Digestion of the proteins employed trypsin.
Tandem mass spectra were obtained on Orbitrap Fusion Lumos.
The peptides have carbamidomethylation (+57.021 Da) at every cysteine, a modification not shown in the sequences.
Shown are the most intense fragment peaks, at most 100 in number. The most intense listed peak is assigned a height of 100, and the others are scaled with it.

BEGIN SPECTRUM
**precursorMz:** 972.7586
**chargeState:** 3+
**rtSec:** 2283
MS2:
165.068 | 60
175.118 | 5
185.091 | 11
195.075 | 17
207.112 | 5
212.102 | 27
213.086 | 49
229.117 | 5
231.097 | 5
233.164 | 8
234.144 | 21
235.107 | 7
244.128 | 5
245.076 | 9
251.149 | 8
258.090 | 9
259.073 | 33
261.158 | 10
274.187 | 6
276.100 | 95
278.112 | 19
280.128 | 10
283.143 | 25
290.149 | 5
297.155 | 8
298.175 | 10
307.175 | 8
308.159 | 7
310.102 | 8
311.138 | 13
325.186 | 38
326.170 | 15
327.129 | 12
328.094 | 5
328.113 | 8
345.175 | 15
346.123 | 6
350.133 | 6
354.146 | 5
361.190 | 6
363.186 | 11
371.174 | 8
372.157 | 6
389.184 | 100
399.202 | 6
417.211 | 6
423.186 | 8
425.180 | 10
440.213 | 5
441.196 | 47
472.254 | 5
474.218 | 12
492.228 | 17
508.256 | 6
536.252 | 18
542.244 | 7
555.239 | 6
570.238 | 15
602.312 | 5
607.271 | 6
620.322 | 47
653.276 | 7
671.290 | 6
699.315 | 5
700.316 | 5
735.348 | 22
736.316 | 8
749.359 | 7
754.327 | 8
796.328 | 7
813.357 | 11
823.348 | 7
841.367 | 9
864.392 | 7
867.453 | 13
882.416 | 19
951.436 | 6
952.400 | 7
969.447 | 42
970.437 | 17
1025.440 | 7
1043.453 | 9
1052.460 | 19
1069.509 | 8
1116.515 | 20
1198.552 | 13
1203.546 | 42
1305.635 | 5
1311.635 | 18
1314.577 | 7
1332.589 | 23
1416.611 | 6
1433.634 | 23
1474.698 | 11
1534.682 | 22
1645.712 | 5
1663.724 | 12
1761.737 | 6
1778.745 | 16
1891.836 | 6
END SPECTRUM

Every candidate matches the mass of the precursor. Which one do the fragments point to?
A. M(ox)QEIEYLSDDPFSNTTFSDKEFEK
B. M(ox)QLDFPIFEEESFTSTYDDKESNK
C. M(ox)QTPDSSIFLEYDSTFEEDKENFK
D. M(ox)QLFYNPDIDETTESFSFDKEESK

D, namely M(ox)QLFYNPDIDETTESFSFDKEESK.

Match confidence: high
Annotation: 234.144 y2, 363.186 y3, 492.228 y4, 620.322 y5, 735.348 y6, 882.416 y7, 969.447 y8, 1116.515 y9, 1203.546 y10, 1332.589 y11, 1433.634 y12, 1534.682 y13, 1663.724 y14, 1778.745 y15, 1891.836 y16, 1052.460 y18 2+, 276.100 b2, 389.184 b3, 536.252 b4, 699.315 b5, 813.357 b6, 1025.440 b8, 345.175 y3-H2O, 474.218 y4-H2O, 602.312 y5-H2O, 951.436 y8-H2O, 1314.577 y11-H2O, 1416.611 y12-NH3, 1645.712 y14-H2O, 1761.737 y15-NH3, 1043.453 y18-H2O 2+, 212.102 b2-CH4SO, 258.090 b2-H2O, 259.073 b2-NH3, 325.186 b3-CH4SO, 371.174 b3-H2O, 372.157 b3-NH3, 472.254 b4-CH4SO, 796.328 b6-NH3, 361.190 a3, 508.256 a4, 185.091 PD-CO internal, 207.112 SF-CO internal, 213.086 PD internal, 229.117 DI internal, 231.097 ET internal, 233.164 LF-CO internal, 235.107 SF internal, 244.128 DK internal, 245.076 DE internal, 261.158 LF internal, 278.112 YN internal, 326.170 PDI internal, 327.129 NPD internal, 328.113 DET-H2O internal, 346.123 DET internal, 350.133 SFD internal, 425.180 FYN internal, 440.213 NPDI internal, 441.196 PDID internal, 570.238 PDIDE internal, 671.290 PDIDET internal
Likely also present: FYTSHLDLLSQHYLESDYSITEVR (3+, m/z 972.80): 175.118 y1, 274.187 y2, 311.138 b2, 749.359 b6, 867.453 y7, 1069.509 y9, 1198.552 y10, 1305.635 b11, 1311.635 y11, 1474.698 y12